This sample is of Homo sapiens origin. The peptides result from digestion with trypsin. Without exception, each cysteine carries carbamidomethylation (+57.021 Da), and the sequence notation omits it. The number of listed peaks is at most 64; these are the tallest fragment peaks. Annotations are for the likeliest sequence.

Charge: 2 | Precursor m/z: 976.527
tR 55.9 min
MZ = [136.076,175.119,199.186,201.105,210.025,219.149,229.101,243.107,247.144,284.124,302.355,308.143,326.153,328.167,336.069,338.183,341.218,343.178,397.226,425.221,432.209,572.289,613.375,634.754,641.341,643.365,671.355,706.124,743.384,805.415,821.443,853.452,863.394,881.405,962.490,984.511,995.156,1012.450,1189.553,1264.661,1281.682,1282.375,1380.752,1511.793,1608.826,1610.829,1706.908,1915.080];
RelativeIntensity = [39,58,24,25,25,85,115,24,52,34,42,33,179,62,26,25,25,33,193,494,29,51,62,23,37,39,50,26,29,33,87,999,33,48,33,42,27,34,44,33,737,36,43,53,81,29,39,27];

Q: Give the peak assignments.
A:
175.119 y1 +R
425.221 y3 +YS
821.443 y7
984.511 y8 +Y
1281.682 y11 +PSL
641.341 y11^2
1380.752 y12 +V
1511.793 y13 +M
1608.826 y14 +P
853.452 y15^2 +P
247.144 b2 +FV
572.289 b5 +PPM
671.355 b6 +V
1264.661 y11-17
219.149 a2
643.365 a6
201.105 internal PM-28
229.101 internal PM
326.153 internal PPM
328.167 internal PMV
136.076 imm Y

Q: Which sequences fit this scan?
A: FVPPMVPSLYPVSLYSR
Reliability: 90%

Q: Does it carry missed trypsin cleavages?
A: Missed sites: 0.

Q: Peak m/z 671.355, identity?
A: The ion observed at m/z 671.355 is b6. It represents the first 6 residues (FVPPMV), charge 1+.

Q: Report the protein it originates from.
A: Constitutive coactivator of PPAR-gamma-like protein 2 (FAM120C, Q9NX05), residues 913 to 929.